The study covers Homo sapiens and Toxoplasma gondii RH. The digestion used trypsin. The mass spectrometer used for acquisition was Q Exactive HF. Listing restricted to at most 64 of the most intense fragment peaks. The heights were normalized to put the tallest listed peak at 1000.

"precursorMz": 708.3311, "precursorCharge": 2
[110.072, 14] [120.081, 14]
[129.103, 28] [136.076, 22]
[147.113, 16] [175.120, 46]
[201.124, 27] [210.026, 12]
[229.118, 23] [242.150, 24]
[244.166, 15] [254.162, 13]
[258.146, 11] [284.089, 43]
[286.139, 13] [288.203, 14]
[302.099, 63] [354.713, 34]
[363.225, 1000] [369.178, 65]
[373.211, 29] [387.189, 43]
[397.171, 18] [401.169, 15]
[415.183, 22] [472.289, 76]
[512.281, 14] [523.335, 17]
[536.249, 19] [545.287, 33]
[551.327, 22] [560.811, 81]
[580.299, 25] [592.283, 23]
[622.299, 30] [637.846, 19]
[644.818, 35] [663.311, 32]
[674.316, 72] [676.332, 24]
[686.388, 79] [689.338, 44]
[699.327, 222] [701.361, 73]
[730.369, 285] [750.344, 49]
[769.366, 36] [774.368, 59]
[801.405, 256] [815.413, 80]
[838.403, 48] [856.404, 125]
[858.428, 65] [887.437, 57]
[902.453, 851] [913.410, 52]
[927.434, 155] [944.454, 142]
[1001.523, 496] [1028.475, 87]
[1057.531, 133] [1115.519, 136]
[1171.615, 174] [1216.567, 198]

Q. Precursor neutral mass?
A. Using (m/z − 1.00728) × 2, the mass is 1414.648 Da.

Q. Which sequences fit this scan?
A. AQTSTASFGQFDR
Est. probability: 99%
Competing matches: nothing close

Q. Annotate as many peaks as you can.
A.
120.081,F immonium
175.120,y1+
622.299,y5+
699.327,prec-H2O++
769.366,y6+
838.403,y7-H2O+
856.404,y7+
927.434,y8+
1028.475,y9+
1115.519,y10+
1216.567,y11+

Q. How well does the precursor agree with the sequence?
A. The theoretical m/z is 708.3311, which gives an error of 0.0 ppm.

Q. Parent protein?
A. Ribosome biogenesis regulatory protein (BN1205_011490, A0A0F7UQF2, Toxoplasma gondii), residues 278 to 290; the same sequence is also encoded elsewhere (other genes: 1).

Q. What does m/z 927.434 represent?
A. m/z 927.434 = y8+; the last 8 residues (ASFGQFDR), charge 1+.